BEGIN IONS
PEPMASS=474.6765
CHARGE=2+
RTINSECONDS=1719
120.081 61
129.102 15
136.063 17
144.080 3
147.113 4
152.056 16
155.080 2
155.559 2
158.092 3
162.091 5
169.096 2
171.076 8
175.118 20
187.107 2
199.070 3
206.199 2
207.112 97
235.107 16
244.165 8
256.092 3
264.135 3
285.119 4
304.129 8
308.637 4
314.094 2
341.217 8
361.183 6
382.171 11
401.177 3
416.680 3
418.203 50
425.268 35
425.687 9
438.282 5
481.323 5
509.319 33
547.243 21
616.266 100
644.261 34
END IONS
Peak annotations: 175.118 = y1 +R, 361.183 = y3 +GE, 418.203 = y4 +G, 547.243 = y5 +E, 235.107 = b2 +SF, 158.092 = y1-NH3, 401.177 = y4-NH3, 616.266 = y6-H3PO4, 308.637 = y6-H3PO4^2+, 382.171 = y7-H3PO4^2+, 304.129 = b3-H3PO4, 207.112 = a2, 425.687 = prec-H3PO4^2+, 120.081 = imm F
Best match: SFS(+79.97)EGGER
Confidence: 99%
Next best: nothing close
Molecular formula: C35H54N11O18P; Calculated mass: 947.3386 Da; Error: -0.2 ppm; Matched intensity: 65%; Organism: Homo sapiens; Neutral mass: 947.338 Da

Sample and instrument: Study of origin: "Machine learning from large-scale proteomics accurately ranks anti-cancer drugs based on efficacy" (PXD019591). The biological material was derived from Homo sapiens. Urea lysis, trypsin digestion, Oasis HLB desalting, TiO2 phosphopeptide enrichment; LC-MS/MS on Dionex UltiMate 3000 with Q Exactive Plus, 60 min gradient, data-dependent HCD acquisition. Sample conditions: material: cancer cell line. Enzyme used for proteolysis: trypsin. These spectra were measured on Q Exactive Plus.